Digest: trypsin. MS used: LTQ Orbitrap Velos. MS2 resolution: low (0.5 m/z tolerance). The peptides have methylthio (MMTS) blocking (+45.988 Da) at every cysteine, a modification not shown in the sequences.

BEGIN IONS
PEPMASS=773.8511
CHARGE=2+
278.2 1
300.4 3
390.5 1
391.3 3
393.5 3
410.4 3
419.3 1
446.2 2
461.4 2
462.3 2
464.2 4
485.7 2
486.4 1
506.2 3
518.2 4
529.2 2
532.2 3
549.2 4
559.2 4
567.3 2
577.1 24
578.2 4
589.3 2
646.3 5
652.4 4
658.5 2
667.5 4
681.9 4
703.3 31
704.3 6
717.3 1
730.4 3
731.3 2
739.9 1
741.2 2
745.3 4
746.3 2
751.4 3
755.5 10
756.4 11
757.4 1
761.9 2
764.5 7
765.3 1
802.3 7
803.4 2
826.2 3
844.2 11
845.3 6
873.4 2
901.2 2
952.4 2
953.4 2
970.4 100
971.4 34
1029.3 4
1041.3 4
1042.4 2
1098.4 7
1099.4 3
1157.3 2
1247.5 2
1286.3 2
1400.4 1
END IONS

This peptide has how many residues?
The peptide has 17 residues.

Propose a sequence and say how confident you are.
LADCGAPAVGGAGAENK
Chance of being right: 0.99
Also possible: nothing close

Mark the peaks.
485.7: y11 2+, 506.2: b5, 518.2: y5, 549.2: a6, 559.2: b6-H2O, 577.1: b6, 578.2: b6 iso1, 681.9: y15 2+, 703.3: y8, 704.3: y8 iso1, 745.3: b8, 746.3: b8 iso1, 802.3: y9, 803.4: y9 iso1, 826.2: b9-H2O, 844.2: b9, 845.3: b9 iso1, 901.2: b10, 952.4: y11-H2O, 953.4: y11-NH3, 970.4: y11, 971.4: y11 iso1, 1029.3: b12, 1041.3: y12, 1042.4: y12 iso1, 1098.4: y13, 1099.4: y13 iso1

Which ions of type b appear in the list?
b5, b6, b8, b9, b10 and b12.